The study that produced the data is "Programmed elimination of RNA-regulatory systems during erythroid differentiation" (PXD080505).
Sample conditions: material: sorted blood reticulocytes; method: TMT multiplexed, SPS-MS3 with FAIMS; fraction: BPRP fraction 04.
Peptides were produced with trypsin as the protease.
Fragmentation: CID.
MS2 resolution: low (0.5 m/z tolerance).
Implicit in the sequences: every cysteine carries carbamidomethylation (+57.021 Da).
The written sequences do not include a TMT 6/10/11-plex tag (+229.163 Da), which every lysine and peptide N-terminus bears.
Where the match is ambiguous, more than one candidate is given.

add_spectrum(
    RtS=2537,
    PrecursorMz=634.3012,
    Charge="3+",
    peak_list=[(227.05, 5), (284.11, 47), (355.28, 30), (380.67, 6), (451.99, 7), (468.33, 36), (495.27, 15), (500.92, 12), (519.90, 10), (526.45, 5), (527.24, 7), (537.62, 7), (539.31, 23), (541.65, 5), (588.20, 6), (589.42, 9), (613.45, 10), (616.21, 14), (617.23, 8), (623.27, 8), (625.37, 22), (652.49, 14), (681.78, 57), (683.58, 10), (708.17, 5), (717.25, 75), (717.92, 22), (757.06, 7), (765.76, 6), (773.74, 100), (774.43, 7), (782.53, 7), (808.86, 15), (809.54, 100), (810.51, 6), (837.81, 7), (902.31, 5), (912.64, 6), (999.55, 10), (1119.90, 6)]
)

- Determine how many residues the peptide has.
  Peptide length = 17 residues.

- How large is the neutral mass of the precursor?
  Neutral mass: 1899.882 Da; formula: (m/z − 1.00728) × 3.

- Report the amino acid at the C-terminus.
  H = histidine.

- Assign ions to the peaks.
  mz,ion
227.05,y2
284.11,y3
355.28,y4
468.33,y5
495.27,b8^2
539.31,y6
616.21,b10-H2O^2
625.37,b10^2
652.49,y7
681.78,b11^2
717.25,b12^2
773.74,b13^2
809.54,b14^2
837.81,b15^2
912.64,y9
999.55,y10

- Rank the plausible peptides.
  GDQDDAASMELALAGAH
Estimated confidence: confident
Alternative assignments: none